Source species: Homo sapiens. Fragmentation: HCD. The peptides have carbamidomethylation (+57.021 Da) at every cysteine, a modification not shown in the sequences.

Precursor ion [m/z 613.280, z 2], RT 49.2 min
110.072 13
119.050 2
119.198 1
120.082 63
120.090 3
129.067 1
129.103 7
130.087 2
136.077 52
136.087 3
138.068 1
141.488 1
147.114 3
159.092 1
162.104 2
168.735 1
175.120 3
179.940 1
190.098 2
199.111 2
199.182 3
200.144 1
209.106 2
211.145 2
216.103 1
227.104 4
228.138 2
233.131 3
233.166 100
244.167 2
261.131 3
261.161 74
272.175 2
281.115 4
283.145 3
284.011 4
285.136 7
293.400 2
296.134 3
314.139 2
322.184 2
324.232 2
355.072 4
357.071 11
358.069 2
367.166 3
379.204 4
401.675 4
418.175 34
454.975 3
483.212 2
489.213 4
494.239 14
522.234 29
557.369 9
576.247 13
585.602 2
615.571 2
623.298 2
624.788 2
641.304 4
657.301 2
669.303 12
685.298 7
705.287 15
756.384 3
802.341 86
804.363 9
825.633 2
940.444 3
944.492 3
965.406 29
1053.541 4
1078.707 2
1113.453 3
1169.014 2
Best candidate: LFYPESAHFD 99%
PTMs: none
Share of listed intensity explained: 76%
Protein match: CMP-N-acetylneuraminate-beta-galactosamide-alpha-2,3-sialyltransferase 4 (ST3GAL4, Q11206)
Neutral mass: 1224.545 Da
Order not shown by the fragments: L1-F2, F9-D10
Labelled peaks: 110.072 is immonium H | 120.082 is immonium F | 136.077 is immonium Y | 199.111 is int PE-CO | 209.106 is int AH | 227.104 is int PE | 233.166 is a2 | 261.161 is b2 | 281.115 is y2 | 285.136 is int HF | 314.139 is int PES | 401.675 is y7^2 | 418.175 is y3 | 483.212 is y8^2 | 489.213 is y4 | 522.234 is int PESAH | 576.247 is y5 | 669.303 is int PESAHF | 705.287 is y6 | 802.341 is y7 | 965.406 is y8